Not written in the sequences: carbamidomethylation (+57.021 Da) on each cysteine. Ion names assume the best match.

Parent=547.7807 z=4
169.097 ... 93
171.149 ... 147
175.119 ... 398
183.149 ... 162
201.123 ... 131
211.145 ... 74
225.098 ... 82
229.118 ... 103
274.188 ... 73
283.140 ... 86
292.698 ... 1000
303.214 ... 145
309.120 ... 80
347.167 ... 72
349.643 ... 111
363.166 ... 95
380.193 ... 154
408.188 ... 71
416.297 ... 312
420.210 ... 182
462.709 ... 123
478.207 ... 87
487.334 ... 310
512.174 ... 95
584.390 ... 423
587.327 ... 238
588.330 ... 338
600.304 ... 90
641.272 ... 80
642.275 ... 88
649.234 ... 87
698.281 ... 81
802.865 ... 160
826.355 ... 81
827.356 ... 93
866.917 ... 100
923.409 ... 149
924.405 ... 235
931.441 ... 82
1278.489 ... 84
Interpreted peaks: 169.10 PA internal, 175.12 y1, 201.12 VE-28 internal, 211.15 b2-17, 225.10 HS internal, 229.12 VE internal, 292.70 y5^2+, 303.21 y2, 380.19 EIH internal, 416.30 y3, 487.33 y4, 584.39 y5, 802.87 b14^2+, 866.92 y15^2+, 931.44 y16^2+
Hits:
#1 KVVEEEEIHSHGDDPALKR | 90%
Modifications: none
Molecular formula: C93H150N28O33
Error: +0.8 ppm
Order not fixed by the main ion series: K1-V3, E5-D14

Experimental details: Taxonomy: Caenorhabditis elegans. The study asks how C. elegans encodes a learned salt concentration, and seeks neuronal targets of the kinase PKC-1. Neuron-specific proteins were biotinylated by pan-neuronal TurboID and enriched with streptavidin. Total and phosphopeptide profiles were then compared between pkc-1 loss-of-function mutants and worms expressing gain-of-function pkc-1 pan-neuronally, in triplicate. The proteins had been digested by trypsin. Instrument = Q Exactive HF; fragmentation = HCD.